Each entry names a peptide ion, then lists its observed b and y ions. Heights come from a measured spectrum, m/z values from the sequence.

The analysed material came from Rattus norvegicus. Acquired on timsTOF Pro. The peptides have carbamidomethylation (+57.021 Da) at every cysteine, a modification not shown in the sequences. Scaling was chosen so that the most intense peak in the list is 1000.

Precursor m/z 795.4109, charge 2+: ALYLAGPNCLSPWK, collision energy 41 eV
    mz[348.1918] = 1000 = b3
    mz[430.2449] = 583 = y3
    mz[461.2758] = 641 = b4
    mz[532.3130] = 141 = b5
    mz[630.3610] = 308 = y5
    mz[686.3872] = 410 = b7
    mz[1001.4873] = 436 = y8
    mz[1058.5088] = 205 = y9
    mz[1129.5459] = 385 = y10
    mz[1242.6300] = 295 = y11

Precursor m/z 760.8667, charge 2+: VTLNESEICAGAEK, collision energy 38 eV
    mz[347.1925] = 178 = y3
    mz[404.2140] = 542 = y4
    mz[428.2504] = 449 = b4
    mz[475.2511] = 1000 = y5
    mz[635.2817] = 288 = y6
    mz[748.3658] = 424 = y7
    mz[877.4084] = 229 = y8
    mz[886.4517] = 652 = b8
    mz[964.4404] = 339 = y9
    mz[1046.4823] = 449 = b9
    mz[1093.4830] = 449 = y10
    mz[1207.5260] = 610 = y11
    mz[1245.5780] = 161 = b12

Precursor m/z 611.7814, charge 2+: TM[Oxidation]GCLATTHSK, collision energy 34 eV
    mz[466.1425] = 1000 = b4
    mz[472.2514] = 522 = y4
    mz[579.2266] = 400 = b5
    mz[644.3362] = 539 = y6
    mz[650.2637] = 626 = b6
    mz[757.4203] = 417 = y7
    mz[852.3590] = 217 = b8
    mz[917.4509] = 209 = y8
    mz[974.4724] = 469 = y9

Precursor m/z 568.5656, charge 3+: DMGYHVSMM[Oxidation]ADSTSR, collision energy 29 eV
    mz[392.1687] = 505 = y7 2+
    mz[450.2307] = 701 = y4
    mz[565.2576] = 1000 = y5
    mz[604.2184] = 570 = b5
    mz[619.2686] = 710 = y11 2+
    mz[636.2947] = 561 = y6
    mz[700.8003] = 84 = y12 2+
    mz[703.2868] = 430 = b6
    mz[729.3110] = 878 = y13 2+
    mz[783.3301] = 495 = y7
    mz[790.3188] = 533 = b7
    mz[914.3706] = 215 = y8
    mz[921.3593] = 430 = b8
    mz[1001.4026] = 84 = y9
    mz[1100.4711] = 393 = y10

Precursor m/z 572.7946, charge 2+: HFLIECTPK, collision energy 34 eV
    mz[244.1656] = 862 = y2
    mz[285.1346] = 587 = b2
    mz[345.2133] = 383 = y3
    mz[398.2187] = 395 = b3
    mz[505.2439] = 575 = y4
    mz[511.3027] = 299 = b4
    mz[634.2865] = 270 = y5
    mz[640.3453] = 293 = b5
    mz[747.3705] = 1000 = y6
    mz[800.3760] = 245 = b6
    mz[860.4546] = 461 = y7
    mz[1007.5230] = 515 = y8

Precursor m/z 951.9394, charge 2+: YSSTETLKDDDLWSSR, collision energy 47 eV
    mz[439.1823] = 880 = b4
    mz[568.2249] = 217 = b5
    mz[782.3567] = 641 = b7
    mz[878.4003] = 424 = y7
    mz[993.4272] = 1000 = y8
    mz[1121.5222] = 772 = y9
    mz[1140.5055] = 489 = b10
    mz[1255.5325] = 609 = b11
    mz[1335.6539] = 511 = y11
    mz[1554.6958] = 446 = b13

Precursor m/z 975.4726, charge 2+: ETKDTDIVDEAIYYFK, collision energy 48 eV
    mz[294.1812] = 605 = y2
    mz[457.2445] = 899 = y3
    mz[474.2195] = 370 = b4
    mz[575.2672] = 445 = b5
    mz[620.3079] = 1000 = y4
    mz[690.2941] = 664 = b6
    mz[733.3920] = 361 = y5
    mz[803.3781] = 361 = b7
    mz[804.4291] = 344 = y6
    mz[902.4465] = 630 = b8
    mz[933.4716] = 286 = y7
    mz[1017.4735] = 689 = b9
    mz[1048.4985] = 353 = y8
    mz[1146.5161] = 403 = b10
    mz[1147.5670] = 378 = y9
    mz[1217.5532] = 311 = b11
    mz[1260.6511] = 76 = y10
    mz[1330.6373] = 370 = b12
    mz[1375.6780] = 353 = y11
    mz[1476.7257] = 177 = y12
    mz[1493.7006] = 513 = b13
    mz[1591.7527] = 160 = y13

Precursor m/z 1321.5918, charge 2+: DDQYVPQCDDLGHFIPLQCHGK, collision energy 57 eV
    mz[359.1198] = 391 = b3
    mz[522.1830] = 1000 = b4
    mz[621.2515] = 355 = b5
    mz[839.4193] = 275 = y7
    mz[846.3629] = 239 = b7
    mz[1006.3935] = 529 = b8
    mz[1293.6521] = 333 = y11

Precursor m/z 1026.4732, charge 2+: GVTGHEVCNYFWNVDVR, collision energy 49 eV
    mz[389.2143] = 674 = y3
    mz[452.2252] = 467 = b5
    mz[488.2827] = 696 = y4
    mz[581.2678] = 207 = b6
    mz[602.3256] = 1000 = y5
    mz[680.3362] = 696 = b7
    mz[788.4050] = 250 = y6
    mz[935.4734] = 543 = y7
    mz[1098.5367] = 598 = y8
    mz[1117.4731] = 837 = b10
    mz[1372.6102] = 98 = y10